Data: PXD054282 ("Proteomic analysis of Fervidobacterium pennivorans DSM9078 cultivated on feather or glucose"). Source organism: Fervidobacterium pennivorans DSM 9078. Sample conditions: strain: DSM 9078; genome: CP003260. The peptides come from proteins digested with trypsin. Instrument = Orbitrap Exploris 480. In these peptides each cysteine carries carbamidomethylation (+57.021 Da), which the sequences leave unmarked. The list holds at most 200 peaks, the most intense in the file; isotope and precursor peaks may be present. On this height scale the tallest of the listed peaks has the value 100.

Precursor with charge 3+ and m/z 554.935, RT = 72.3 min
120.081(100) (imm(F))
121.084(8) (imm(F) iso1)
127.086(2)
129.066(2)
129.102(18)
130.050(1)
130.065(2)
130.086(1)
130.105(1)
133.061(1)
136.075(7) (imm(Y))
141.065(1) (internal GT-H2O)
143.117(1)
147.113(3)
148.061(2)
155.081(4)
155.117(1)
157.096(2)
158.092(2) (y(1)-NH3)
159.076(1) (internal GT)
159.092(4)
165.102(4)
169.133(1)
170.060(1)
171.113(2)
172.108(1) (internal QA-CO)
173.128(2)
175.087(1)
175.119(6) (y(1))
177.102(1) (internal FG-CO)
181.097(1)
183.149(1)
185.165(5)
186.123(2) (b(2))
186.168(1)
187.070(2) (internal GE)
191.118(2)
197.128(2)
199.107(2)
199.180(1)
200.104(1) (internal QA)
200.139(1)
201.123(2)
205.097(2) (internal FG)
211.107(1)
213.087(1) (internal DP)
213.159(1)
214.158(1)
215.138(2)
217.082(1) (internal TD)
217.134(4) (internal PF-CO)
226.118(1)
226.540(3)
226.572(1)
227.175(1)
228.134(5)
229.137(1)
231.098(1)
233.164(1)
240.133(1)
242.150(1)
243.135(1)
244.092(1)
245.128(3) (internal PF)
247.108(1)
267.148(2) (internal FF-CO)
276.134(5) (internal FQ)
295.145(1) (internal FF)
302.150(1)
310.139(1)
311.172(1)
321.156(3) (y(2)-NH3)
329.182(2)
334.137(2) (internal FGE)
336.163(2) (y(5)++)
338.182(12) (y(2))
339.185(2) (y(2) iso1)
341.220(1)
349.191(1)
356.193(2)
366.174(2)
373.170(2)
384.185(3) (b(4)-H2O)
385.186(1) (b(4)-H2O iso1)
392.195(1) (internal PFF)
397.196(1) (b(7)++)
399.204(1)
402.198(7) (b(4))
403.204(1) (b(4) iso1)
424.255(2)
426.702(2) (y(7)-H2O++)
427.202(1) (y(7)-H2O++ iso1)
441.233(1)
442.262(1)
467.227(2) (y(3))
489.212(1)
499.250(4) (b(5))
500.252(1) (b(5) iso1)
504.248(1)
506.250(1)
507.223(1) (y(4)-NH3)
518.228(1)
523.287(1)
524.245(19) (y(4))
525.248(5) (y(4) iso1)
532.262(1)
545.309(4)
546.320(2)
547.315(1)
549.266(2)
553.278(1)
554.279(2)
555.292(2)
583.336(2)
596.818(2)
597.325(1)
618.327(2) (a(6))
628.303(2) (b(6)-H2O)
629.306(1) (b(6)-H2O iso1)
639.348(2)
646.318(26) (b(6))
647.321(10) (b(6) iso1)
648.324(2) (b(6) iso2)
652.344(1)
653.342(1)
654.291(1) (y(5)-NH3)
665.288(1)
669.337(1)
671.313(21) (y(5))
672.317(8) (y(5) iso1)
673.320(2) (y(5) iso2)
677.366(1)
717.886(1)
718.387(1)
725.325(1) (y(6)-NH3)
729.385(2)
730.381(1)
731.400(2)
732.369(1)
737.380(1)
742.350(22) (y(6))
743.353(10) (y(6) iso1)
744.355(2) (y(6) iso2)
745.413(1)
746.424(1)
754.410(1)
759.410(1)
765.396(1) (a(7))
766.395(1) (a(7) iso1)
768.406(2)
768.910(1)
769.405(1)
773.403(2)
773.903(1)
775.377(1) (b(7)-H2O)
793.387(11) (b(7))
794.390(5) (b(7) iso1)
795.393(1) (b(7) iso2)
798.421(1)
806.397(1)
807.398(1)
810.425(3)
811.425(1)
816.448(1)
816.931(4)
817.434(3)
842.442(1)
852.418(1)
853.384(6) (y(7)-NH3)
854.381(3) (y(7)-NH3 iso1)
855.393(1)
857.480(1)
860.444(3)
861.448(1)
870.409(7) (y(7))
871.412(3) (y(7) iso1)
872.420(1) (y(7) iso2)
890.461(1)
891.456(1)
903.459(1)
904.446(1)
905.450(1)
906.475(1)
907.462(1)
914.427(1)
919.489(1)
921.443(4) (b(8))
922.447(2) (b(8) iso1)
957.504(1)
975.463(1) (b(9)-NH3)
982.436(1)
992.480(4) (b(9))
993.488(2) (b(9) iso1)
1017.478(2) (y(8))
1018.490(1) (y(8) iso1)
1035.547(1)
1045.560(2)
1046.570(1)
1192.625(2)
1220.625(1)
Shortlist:
  KGTDPFFQAFGEYR | 99%
Modifications: none
Molecular formula: C78H107N19O22
Calculated monoisotopic mass: 1661.7838 Da
Cleavages seen: 11 of 13
From protein: Uncharacterized protein (Ferpe_1333, H9UD17)
Location: 330-343
Observed mass: 1661.783 Da
Stretches of unproven order: K1-G2, T3-D4